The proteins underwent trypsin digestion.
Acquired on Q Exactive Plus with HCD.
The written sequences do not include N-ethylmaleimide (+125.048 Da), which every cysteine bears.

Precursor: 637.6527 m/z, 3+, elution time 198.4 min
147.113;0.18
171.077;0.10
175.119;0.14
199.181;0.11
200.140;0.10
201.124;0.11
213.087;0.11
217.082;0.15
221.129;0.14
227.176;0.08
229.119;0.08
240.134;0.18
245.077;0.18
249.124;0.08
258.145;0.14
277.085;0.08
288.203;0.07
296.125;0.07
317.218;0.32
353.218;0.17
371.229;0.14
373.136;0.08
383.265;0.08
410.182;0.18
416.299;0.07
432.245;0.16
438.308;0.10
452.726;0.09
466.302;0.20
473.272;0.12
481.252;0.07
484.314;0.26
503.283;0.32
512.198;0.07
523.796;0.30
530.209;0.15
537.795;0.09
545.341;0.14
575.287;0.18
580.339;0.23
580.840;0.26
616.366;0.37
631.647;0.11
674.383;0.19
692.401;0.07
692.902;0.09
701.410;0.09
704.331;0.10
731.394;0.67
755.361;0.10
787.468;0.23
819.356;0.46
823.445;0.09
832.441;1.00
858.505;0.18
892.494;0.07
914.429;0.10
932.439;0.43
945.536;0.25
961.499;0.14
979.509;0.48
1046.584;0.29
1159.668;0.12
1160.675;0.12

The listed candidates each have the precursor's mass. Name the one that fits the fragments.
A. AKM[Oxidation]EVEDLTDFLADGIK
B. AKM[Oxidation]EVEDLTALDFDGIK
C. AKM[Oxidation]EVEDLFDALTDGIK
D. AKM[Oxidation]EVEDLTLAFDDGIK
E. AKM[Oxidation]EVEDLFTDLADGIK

Answer: E
Matching the b and y ions to the spectrum gives 12 for A, 10 for B, 11 for C, 10 for D and 14 for E.

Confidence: high, 99%
Ion assignments: 147.113 (y1); 200.140 (b2); 201.124 (internal EV-CO); 217.082 (internal TD); 221.129 (internal FT-CO); 229.119 (internal EV); 245.077 (internal ED); 249.124 (internal FT); 277.085 (internal M[Oxidation]E); 317.218 (y3); 410.182 (b7^2); 432.245 (y4); 481.252 (y9-H2O^2); 503.283 (y5); 537.795 (y10-H2O^2); 575.287 (b5); 616.366 (y6); 631.647 (precursor-H2O^3); 704.331 (b6); 731.394 (y7); 755.361 (b7-CH4SO); 819.356 (b7); 832.441 (y8); 914.429 (b8-H2O); 932.439 (b8); 961.499 (y9-H2O); 979.509 (y9)
Probable second peptide in the scan: EKLLPDTTDEQLLTSALEEKLR, charge 4, m/z 636.35; its peaks: 175.119 (y1); 258.145 (b2); 288.203 (y2); 371.229 (b3); 416.299 (y3); 484.314 (b4); 545.341 (y4); 674.383 (y5); 787.468 (y6); 858.505 (y7); 945.536 (y8); 1046.584 (y9); 1159.668 (y10)